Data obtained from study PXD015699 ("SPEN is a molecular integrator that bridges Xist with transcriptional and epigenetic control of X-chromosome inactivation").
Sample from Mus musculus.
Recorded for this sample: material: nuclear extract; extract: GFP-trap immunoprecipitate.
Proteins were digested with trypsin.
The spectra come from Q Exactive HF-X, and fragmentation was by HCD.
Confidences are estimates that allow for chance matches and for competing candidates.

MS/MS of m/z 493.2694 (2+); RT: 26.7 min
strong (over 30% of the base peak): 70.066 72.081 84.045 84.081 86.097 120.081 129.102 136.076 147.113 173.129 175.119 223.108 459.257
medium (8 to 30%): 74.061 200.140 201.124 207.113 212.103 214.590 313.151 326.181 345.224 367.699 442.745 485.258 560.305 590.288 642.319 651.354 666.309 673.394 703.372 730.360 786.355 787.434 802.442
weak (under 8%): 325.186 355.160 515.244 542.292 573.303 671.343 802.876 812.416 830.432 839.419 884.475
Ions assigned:
  70.07 P immonium
  74.06 a1
  84.08 K-NH3 immonium
  86.10 L/I immonium
  129.10 y1-H2O
  147.11 y1
  313.15 b3
  325.19 internal PNI
  442.75 y8 2+
  459.26 y4
  542.29 y5-H2O
  560.31 y5
  673.39 y6
  787.43 y7
  839.42 b8
Best candidate: TPNITPNTK 0.99
Mods: none
Elemental formula: C42H72N12O15
Theoretical neutral mass: 984.5240 Da
Explained intensity: 40%
Residues whose order the peaks leave open: P6-T8